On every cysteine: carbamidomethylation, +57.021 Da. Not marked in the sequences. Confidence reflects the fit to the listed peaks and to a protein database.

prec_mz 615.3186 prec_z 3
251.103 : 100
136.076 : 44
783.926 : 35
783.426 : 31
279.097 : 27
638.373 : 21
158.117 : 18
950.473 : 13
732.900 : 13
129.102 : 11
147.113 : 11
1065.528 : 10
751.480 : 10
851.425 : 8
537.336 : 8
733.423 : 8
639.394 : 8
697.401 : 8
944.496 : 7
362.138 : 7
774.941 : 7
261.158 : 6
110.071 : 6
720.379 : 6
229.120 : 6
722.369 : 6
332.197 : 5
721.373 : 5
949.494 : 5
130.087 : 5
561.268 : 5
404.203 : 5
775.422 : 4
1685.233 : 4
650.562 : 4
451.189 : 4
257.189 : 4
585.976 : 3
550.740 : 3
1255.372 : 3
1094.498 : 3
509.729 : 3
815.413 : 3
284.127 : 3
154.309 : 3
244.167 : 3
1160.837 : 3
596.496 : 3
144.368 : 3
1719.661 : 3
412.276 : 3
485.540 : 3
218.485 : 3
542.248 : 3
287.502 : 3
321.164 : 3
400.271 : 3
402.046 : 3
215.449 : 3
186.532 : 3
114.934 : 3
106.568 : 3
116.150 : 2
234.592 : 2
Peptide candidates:
  DYTAYRWHLTHRPK: near certain
Modified residues: none; Formula: C85H122N26O21; Calculated mass: 1842.9278 Da; Mass error: +3.4 ppm; Backbone bonds with an ion: 8 of 13; From protein: Thrombospondin-2 (THBS2, P35442); Protein positions: 1106-1119; Precursor neutral mass: 1842.934 Da
Peak annotations:
- 110.07: imm H
- 129.10: y1-H2O
- 130.09: y1-NH3
- 136.08: imm Y
- 147.11: y1
- 244.17: y2
- 251.10: a2
- 279.10: b2
- 362.14: b3-H2O
- 400.27: y3
- 451.19: b4
- 537.34: y4
- 638.37: y5
- 732.90: y11++
- 783.43: y12++
- 783.93: y12++ isotope

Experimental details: Taxonomy: Homo sapiens. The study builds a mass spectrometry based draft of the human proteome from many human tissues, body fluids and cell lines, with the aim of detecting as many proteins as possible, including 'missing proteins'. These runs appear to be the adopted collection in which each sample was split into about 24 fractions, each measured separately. Protein digestion was performed with trypsin. Fragmentation by HCD.